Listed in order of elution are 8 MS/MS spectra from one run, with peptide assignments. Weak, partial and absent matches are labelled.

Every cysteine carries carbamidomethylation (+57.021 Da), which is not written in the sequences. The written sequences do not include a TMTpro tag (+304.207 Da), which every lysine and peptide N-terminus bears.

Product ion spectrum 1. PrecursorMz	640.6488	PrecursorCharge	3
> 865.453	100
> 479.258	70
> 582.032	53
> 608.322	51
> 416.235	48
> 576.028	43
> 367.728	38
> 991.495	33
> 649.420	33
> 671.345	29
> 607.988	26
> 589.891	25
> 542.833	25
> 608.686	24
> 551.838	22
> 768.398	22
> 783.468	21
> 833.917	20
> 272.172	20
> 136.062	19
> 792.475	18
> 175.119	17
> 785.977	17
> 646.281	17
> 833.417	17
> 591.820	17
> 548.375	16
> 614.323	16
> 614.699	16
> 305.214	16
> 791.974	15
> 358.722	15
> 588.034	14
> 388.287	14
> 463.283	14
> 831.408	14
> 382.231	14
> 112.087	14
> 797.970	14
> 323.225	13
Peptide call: GTPRN[+0.9840]GS[+79.9663]PPPGAPSSR (80%); or none of these (20%)
Peak identities:
y1 +R 175.119
y7 671.345
y8 +P 768.398
y9 +P 865.453
b2 +GT 463.283
b4²⁺ +PR 358.722
b5²⁺ +N[+0.9840] 416.235
y11-H3PO4 991.495
b7-H3PO4²⁺ 479.258
p-H3PO4³⁺ 607.988
immonium R-NH3 112.087
tag ion 305.214
p-H3PO4³⁺ iso1 608.322

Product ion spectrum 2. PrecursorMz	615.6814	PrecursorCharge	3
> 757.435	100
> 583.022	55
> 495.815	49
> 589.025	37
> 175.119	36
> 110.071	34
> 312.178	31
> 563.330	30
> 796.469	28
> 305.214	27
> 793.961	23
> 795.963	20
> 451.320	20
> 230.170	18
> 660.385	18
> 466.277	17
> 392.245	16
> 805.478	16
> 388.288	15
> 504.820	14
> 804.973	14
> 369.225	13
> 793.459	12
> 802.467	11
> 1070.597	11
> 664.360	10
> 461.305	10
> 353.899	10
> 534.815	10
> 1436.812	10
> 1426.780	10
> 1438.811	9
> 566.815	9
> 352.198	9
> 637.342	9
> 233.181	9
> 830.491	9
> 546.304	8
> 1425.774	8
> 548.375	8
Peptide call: PSKS[+79.9663]PPPPPPR (98%)
Modified residues: phosphorylation on S4; Calculated mass: 1844.0207 Da; Precursor mass error: +0.9 ppm; Source protein: SRC kinase signaling inhibitor 1 (SRCIN1, Q9C0H9)
Peak identities:
y1 +R 175.119
y3 +PP 369.225
y4 +P 466.277
y5 +P 563.330
y6 +P 660.385
y7 +P 757.435
b3²⁺ +PSK 461.305
y3-NH3 352.198
y5-NH3 546.304
b4-H2O 1070.597
b4-H3PO4²⁺ 495.815
p-H3PO4³⁺ 583.022
tag ion 305.214

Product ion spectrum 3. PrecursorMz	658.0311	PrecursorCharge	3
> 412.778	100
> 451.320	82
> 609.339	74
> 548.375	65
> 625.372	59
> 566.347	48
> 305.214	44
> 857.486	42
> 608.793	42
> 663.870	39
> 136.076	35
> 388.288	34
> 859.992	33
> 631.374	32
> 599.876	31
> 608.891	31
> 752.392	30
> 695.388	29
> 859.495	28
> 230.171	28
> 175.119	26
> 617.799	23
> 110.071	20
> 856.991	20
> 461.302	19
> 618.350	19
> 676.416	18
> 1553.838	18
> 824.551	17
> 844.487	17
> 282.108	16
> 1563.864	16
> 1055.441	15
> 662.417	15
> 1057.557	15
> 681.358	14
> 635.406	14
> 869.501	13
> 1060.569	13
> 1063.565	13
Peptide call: GLTREPVAES[+79.9663]PK (50%); or none of these (50%)
Peak identities:
y1 +K 451.320
y2 +P 548.375
b5-NH3 844.487
b10-H3PO4²⁺ 663.870
b11-H2O²⁺ 752.392
p-H3PO4³⁺ 625.372
tag ion 305.214

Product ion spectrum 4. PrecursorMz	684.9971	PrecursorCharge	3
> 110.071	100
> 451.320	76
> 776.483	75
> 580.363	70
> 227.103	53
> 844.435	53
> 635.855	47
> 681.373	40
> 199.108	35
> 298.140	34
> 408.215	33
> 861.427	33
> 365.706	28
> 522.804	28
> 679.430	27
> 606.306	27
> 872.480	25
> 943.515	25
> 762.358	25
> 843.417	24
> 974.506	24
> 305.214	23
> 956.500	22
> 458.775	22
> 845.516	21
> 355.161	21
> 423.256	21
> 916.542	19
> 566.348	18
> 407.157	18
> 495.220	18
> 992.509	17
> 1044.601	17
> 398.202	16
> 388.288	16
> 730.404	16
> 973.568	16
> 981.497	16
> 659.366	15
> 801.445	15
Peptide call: GEDS[+79.9663]SVIHYDDK (55%); or GEDSS[+79.9663]VIHYDDK (40%)
Localization is not certain.
Source protein: Chromodomain-helicase-DNA-binding protein 4 (CHD4, Q14839)
Peak identities (best match):
y1 +K 451.320
y2 +D 566.348
y3 +D 681.373
y4 +Y 844.435
y5 +H 981.497
b3 +GED 606.306
b5-H3PO4 762.358
b6-H3PO4 861.427
b7-H3PO4 974.506
immonium H 110.071
tag ion 305.214

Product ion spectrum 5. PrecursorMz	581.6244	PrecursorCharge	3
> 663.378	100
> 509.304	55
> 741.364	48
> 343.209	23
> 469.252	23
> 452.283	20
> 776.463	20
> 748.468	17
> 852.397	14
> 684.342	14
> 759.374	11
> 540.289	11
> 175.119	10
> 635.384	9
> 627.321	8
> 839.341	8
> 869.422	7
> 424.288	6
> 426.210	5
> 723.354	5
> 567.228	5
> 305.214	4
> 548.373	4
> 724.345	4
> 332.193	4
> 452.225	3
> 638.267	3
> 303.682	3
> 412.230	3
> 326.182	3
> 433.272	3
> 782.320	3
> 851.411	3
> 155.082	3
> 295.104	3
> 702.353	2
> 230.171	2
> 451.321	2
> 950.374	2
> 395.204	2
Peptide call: FGPGLQGGSAGS[+79.9663]PAR (99%)
Modified residues: phosphorylation on S12; Calculated mass: 1741.8473 Da; Precursor mass error: +2.3 ppm; Source protein: Filamin-A (FLNA, P21333)
Peak identities:
y1 +R 175.119
y3 +PA 343.209
y5 +GS[+79.9663] 567.228
y6 +A 638.267
y8 +GS 782.320
y9 +G 839.341
b1 +F 452.283
b2 +G 509.304
b4 +PG 663.378
b5 +L 776.463
y3-NH3 326.182
y4-H3PO4 412.230
y5-H3PO4 469.252
y6-H3PO4 540.289
y7-H3PO4 627.321
y8-H3PO4 684.342
y9-H3PO4 741.364
y10-H3PO4 869.422
y10-NH3 950.374
a1 424.288
a4 635.384
a5 748.468
internal GP 155.082
tag ion 305.214

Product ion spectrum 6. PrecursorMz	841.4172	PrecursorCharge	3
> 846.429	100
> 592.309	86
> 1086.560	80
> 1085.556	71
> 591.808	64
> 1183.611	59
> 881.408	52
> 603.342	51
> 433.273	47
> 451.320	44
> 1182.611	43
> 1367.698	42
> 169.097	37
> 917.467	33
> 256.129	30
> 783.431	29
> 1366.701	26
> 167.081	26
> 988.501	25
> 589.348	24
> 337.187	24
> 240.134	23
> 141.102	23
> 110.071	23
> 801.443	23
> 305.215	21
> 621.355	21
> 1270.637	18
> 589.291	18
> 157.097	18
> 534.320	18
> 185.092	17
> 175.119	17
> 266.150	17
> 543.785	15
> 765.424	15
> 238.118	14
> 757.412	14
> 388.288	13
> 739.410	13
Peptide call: QTS[+79.9663]PTPASPSPPAAPCPFVAR with an M+2 precursor (65%); or QTSPT[+79.9663]PASPSPPAAPCPFVAR with an M+2 precursor (20%); or QTSPTPAS[+79.9663]PSPPAAPCPFVAR with an M+2 precursor (10%)
Localization is not certain.
Source protein: Transmembrane protein 131 (TMEM131, Q92545)
Peak identities (best match):
y1 +R 175.119
y5 589.348
y7 +PC 846.429
y8 +A 917.467
y9 +A 988.501
y10 +P 1085.556
y11 +P 1182.611
y11²⁺ 591.808
y13 +PS 1366.701
b1 +Q 433.273
b2 +T 534.320
b3-H3PO4 603.342
b5-H3PO4 801.443
b5-H2O 881.408
internal PA-CO 141.102
internal SP-CO 157.097
internal SP-H2O 167.081
internal PA 169.097
internal SP 185.092
internal PAS-H2O 238.118
internal PAA 240.134
internal PAS 256.129
internal PPA 266.150
internal PPAA 337.187
tag ion 305.215
y11²⁺ iso1 592.309
y10 iso1 1086.560
y11 iso1 1183.611
y13 iso1 1367.698

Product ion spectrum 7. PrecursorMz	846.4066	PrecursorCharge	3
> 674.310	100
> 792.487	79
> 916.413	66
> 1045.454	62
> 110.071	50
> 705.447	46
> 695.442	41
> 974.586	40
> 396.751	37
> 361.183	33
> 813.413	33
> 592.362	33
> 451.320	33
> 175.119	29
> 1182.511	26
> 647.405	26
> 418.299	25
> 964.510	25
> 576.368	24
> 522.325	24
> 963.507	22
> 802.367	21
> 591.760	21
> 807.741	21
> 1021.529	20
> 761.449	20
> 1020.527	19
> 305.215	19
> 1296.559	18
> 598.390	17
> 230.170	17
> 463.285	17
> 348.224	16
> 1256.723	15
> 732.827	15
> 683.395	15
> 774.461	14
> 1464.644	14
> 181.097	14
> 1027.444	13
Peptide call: LSSLSLS[+79.9663]PANHENQPSEGER with an M+1 precursor (99%)
Modified residues: phosphorylation on S7; Calculated mass: 2535.1927 Da; Source protein: Meiosis regulator and mRNA stability factor 1 (MARF1, Q9Y4F3)
Peak identities:
y1 +R 175.119
y3 +GE 361.183
y3²⁺ 181.097
y6 +PSE 674.310
y7 +Q 802.367
y8 +N 916.413
y9 +E 1045.454
y10 +H 1182.511
y10²⁺ 591.760
y11 +N 1296.559
y13 +PA 1464.644
y13²⁺ 732.827
b1 +L 418.299
b3 +SS 592.362
b4 +L 705.447
y9-H2O 1027.444
b5-H2O 774.461
b7-H3PO4 974.586
b10-H3PO4 1256.723
p-H3PO4³⁺ 813.413
immonium H 110.071
tag ion 305.215

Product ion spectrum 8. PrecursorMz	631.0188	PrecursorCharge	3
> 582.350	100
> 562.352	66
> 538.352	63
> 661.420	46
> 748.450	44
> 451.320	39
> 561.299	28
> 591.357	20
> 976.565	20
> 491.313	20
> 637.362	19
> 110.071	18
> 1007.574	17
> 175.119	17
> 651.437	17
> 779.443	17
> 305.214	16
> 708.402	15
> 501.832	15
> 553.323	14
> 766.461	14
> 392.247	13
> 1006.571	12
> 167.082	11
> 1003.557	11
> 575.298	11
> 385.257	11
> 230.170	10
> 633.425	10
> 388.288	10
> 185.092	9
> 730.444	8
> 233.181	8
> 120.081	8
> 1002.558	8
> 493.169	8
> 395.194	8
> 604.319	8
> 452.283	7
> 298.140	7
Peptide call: SVAVSPS[+79.9663]LDLSK (90%); or SVAVS[+79.9663]PSLDLSK (5%)
Localization is not certain.
Modified residues: phosphorylation on S7; Calculated mass: 1890.0360 Da; Precursor mass error: -0.8 ppm; Source protein: Filamin-A (FLNA, P21333)
Peak identities (best match):
y1 +K 451.320
y2 +S 538.352
y3 +L 651.437
y4 +D 766.461
b1 +S 392.247
b2 +V 491.313
b3 +A 562.352
b4 +V 661.420
b5 +S 748.450
y3-H2O 633.425
b5-H2O 730.444
internal SP-H2O 167.082
internal SP 185.092
internal PS[+79.9663]LD 493.169
tag ion 305.214

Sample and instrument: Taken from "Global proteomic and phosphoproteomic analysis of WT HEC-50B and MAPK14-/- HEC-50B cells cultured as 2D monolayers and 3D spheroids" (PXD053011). Taxon: Homo sapiens. The study asks how 3D spheroid culture, which mimics malignant peritoneal effusion, changes the proteome and phosphoproteome of high grade endometrial carcinoma cells, and whether the kinase MAPK14 (p38a) is needed for these changes. Wild type and MAPK14 knockout HEC-50B cells were grown as 2D monolayers or 3D spheroids for 12 days in biological triplicate, then TMTpro 16plex labelled and pooled. These runs are the phosphopeptide-enriched fractions of the pooled plex. CSK lysis, reduction/alkylation, LysC/trypsin digestion, TMTpro 16plex labelling, pooling, high pH reversed-phase fractionation, Fe-NTA phosphopeptide enrichment; nanoLC on Aurora C18, 100 min gradient, Orbitrap Exploris 480 turboTMTpro, HCD. Sample conditions: strain: HEC-50B; material: cells; time: 12 days culture; extract: phosphopeptides (Fe-NTA enrichment); mixed conditions: wild type and MAPK14 knockout, 2D monolayer and 3D spheroid; fraction: 4. enzyme=trypsin. Instrument: Orbitrap Exploris 480; fragmentation: HCD.